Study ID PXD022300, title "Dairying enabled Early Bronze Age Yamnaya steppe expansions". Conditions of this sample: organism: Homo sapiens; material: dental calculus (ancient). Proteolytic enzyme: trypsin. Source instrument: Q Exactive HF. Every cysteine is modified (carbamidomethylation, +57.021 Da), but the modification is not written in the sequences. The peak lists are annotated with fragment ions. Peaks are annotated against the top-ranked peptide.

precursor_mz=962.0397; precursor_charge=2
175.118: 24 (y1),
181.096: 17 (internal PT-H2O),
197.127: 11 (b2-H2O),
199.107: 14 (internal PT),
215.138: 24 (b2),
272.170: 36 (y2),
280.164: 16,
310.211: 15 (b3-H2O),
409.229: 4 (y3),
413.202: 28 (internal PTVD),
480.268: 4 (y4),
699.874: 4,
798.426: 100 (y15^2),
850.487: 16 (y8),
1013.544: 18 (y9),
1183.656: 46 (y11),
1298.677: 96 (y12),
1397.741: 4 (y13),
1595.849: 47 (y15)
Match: LTIPTVDGLYSGLIAHPR [99%]
Mods: none
Formula: C88H143N23O25
Monoisotopic mass: 1922.0625 Da
Neutral mass: 1922.065 Da
Order not shown by the fragments: L1-T2, P4-T5, G8-L9, S11-I14